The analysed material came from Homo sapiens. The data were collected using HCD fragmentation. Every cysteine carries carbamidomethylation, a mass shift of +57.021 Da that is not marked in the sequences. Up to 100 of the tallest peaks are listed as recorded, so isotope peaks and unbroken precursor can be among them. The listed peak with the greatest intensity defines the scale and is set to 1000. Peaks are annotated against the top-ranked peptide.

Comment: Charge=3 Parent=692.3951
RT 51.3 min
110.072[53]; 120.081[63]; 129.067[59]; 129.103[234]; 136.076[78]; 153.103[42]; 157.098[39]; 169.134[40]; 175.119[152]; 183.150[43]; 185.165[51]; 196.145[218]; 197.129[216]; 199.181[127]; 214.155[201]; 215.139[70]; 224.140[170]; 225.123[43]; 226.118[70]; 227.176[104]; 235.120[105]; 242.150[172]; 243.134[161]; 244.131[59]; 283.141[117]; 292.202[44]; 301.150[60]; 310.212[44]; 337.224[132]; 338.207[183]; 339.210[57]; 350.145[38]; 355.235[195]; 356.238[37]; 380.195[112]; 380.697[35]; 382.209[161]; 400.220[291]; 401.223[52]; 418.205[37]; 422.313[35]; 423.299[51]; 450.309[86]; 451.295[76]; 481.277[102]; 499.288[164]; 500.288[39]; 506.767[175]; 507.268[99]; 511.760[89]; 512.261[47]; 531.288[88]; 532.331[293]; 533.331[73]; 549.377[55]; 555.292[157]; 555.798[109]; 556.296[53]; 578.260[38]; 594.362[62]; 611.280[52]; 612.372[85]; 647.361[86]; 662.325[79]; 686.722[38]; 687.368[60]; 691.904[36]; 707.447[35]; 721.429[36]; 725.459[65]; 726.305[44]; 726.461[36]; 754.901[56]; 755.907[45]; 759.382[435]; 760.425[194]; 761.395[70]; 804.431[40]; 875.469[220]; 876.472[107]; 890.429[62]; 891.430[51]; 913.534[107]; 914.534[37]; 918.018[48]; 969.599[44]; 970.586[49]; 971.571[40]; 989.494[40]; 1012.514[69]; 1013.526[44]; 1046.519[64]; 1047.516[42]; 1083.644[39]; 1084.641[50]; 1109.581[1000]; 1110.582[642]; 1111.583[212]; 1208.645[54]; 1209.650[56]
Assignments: 175.119 y1+ +R, 532.331 y4+ +MLL, 647.361 y5+ +D, 875.469 y7+ +DL, 1012.514 y8+ +H, 506.767 y8++, 1109.581 y9+ +P, 555.292 y9++, 1208.645 y10+ +V, 754.901 y13++ +GDK, 804.431 y14++ +V, 242.150 b2+ +QL, 355.235 b3+ +L, 224.140 b2-H2O+, 225.123 b2-NH3+, 337.224 b3-H2O+, 338.207 b3-NH3+, 450.309 b4-H2O+, 451.295 b4-NH3+, 549.377 b5-H2O+, 721.429 b7-H2O+, 214.155 a2+, 686.722 precursor-NH3+++, 129.103 internal VG-CO, 157.098 internal VG, 169.134 internal VP-CO, 197.129 internal VP, 199.181 internal LL-CO, 227.176 internal LL, 235.120 internal PH, 244.131 internal DK, 301.150 internal GDK, 350.145 internal PHD, 400.220 internal VGDK, 578.260 internal PHDLD, 110.072 imm. H, 339.210 b3-NH3+ 13C, 356.238 b3+ 13C, 401.223 internal VGDK 13C, 507.268 y8++ 13C, 533.331 y4+ 13C, 555.798 y9++ 13C, 556.296 y9++ 13C2, 876.472 y7+ 13C, 1013.526 y8+ 13C, 1110.582 y9+ 13C, 1111.583 y9+ 13C2, 1209.650 y10+ 13C
Proposed peptide: QLLLVGDKVPHDLDMLLR (99%)
Modifications: none
Theoretical neutral mass: 2074.1609 Da
Explained intensity: 62%
Protein's organism: Homo sapiens
Observed mass: 2074.163 Da